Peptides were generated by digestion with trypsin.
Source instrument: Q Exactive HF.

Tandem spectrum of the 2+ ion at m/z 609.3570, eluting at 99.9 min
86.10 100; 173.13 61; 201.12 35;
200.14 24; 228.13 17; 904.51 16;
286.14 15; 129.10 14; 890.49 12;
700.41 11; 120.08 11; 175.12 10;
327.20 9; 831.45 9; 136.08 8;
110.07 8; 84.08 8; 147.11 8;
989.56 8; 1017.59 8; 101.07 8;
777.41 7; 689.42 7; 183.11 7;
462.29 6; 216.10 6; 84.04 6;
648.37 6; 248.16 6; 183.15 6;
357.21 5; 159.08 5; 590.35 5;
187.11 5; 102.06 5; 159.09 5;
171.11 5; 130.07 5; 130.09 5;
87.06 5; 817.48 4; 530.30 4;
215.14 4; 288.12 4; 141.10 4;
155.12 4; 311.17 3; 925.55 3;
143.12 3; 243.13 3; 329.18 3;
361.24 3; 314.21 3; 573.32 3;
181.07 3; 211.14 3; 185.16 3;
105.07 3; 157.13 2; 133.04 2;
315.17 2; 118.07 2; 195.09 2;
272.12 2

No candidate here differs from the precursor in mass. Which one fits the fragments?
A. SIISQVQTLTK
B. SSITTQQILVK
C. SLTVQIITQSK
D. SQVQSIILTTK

Chosen: A (SIISQVQTLTK). b and y ion matches: 11 for A, 1 for B, 5 for C and 5 for D.

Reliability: 99%
Ions assigned: 84.04 is Q-NH3 immonium, 84.08 is K-NH3 immonium, 86.10 is L/I immonium, 101.07 is Q immonium, 129.10 is y1-H2O, 130.09 is y1-NH3, 147.11 is y1, 173.13 is a2, 183.11 is b2-H2O, 200.14 is int(QV-CO), 201.12 is b2, 215.14 is int(TL), 216.10 is int(SQ), 228.13 is int(QV), 248.16 is y2, 311.17 is int(ISQ-H2O), 314.21 is b3, 315.17 is int(SQV), 329.18 is int(ISQ), 361.24 is y3, 462.29 is y4, 573.32 is y5-NH3, 590.35 is y5, 689.42 is y6, 817.48 is y7, 904.51 is y8, 1017.59 is y9